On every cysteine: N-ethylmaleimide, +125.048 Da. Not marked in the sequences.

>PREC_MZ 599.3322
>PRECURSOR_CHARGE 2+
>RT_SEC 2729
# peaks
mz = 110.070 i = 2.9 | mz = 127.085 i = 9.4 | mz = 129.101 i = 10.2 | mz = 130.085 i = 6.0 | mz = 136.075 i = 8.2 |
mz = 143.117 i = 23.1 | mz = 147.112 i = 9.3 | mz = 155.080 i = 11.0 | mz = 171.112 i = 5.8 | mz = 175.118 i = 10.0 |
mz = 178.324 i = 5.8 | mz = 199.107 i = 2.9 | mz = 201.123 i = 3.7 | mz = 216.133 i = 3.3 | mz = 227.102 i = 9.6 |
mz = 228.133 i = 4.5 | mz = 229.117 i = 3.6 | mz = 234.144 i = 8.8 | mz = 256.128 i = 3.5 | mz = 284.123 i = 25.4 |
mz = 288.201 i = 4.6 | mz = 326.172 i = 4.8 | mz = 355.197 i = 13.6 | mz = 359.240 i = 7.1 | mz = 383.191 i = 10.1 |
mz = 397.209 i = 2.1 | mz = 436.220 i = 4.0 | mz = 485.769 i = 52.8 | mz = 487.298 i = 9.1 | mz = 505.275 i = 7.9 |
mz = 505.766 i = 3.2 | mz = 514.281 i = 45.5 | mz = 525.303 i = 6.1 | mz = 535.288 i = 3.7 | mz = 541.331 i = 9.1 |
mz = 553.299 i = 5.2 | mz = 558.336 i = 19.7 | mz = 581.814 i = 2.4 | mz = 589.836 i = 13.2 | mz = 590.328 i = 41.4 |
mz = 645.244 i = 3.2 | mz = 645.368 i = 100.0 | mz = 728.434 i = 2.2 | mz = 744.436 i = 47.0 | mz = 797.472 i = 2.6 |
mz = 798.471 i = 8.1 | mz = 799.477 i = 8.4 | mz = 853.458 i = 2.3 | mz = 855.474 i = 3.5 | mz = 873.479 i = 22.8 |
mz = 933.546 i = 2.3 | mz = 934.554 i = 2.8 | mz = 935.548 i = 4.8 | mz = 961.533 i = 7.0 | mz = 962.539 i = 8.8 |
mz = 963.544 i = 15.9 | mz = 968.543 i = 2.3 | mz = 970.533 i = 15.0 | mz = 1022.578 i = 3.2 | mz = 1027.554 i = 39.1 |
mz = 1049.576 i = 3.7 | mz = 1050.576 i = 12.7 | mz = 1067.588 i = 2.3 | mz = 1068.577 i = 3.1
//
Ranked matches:
1. GIGPEVSAQAIR (confidence 99%)
Molecular formula: C51H88N16O17; Calculated monoisotopic mass: 1196.6513 Da; Cleavages seen: 10 of 11; Observed mass: 1196.650 Da; Termini: one end was not made by the enzyme
Interpreted peaks:
m/z 175.118: y1
m/z 288.201: y2
m/z 359.240: y3
m/z 487.298: y4
m/z 558.336: y5
m/z 645.368: y6
m/z 744.436: y7
m/z 873.479: y8
m/z 970.533: y9
m/z 485.769: y9²⁺
m/z 1027.554: y10
m/z 514.281: y10²⁺
m/z 171.112: b2
m/z 228.133: b3
m/z 553.299: b6
m/z 855.474: y8-H2O
m/z 505.275: y10-H2O²⁺
m/z 505.766: y10-NH3²⁺
m/z 436.220: b5-H2O
m/z 535.288: b6-H2O
m/z 143.117: a2
m/z 525.303: a6
m/z 590.328: prec-H2O²⁺
m/z 127.085: int(GP-CO)
m/z 155.080: int(GP)
m/z 199.107: int(PE-CO)
m/z 201.123: int(EV-CO)
m/z 227.102: int(PE)
m/z 229.117: int(EV)
m/z 284.123: int(GPE)
m/z 326.172: int(PEV)
m/z 383.191: int(GPEV)
m/z 397.209: int(IGPE)

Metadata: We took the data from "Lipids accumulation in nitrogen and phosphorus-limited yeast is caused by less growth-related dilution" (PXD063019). The study's record names Yarrowia lipolytica and Rhodotorula toruloides. Recorded for this sample: strain: IFO0880; material: cells; method: label-free data-dependent acquisition, Orbitrap Fusion Lumos. The sample was digested using trypsin. MS/MS fragmentation: HCD.